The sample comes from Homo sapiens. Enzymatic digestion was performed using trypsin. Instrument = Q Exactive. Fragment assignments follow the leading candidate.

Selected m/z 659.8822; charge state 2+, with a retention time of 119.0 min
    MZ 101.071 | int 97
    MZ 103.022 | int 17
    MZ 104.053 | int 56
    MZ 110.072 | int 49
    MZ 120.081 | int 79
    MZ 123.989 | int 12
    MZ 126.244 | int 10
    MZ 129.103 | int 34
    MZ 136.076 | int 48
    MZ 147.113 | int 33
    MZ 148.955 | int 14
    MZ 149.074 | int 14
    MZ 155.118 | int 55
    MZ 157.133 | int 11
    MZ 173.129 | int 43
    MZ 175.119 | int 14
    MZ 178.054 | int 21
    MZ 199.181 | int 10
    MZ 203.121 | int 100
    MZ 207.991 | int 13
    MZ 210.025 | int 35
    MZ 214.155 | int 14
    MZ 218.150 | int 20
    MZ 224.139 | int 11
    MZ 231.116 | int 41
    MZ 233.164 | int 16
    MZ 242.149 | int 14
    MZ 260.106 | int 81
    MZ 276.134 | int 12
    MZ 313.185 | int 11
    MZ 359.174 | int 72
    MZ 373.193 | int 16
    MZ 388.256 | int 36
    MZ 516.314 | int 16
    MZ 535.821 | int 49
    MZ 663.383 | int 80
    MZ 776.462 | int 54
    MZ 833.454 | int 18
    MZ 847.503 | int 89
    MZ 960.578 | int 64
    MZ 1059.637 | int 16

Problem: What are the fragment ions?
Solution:
147.113  y1 +K
218.150  y2 +A
388.256  y4 +GI
516.314  y5 +Q
663.383  y6 +F
776.462  y7 +L
847.503  y8 +A
231.116  b2 +VM
359.174  b3 +Q
129.103  y1-H2O
203.121  a2
214.155  int(QL-CO)
242.149  int(QL)
260.106  int(MQ)
276.134  int(FQ)
313.185  int(QLA)
373.193  int(MQL)
101.071  Q immonium
104.053  M immonium
120.081  F immonium

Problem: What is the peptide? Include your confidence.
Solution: VMQLALFQGIAK [0.99]

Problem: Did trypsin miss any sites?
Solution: None.

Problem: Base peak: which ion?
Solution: The ion a2 gives the peak at m/z 203.121; it corresponds to the first 2 residues (VM), charge 1+, minus CO.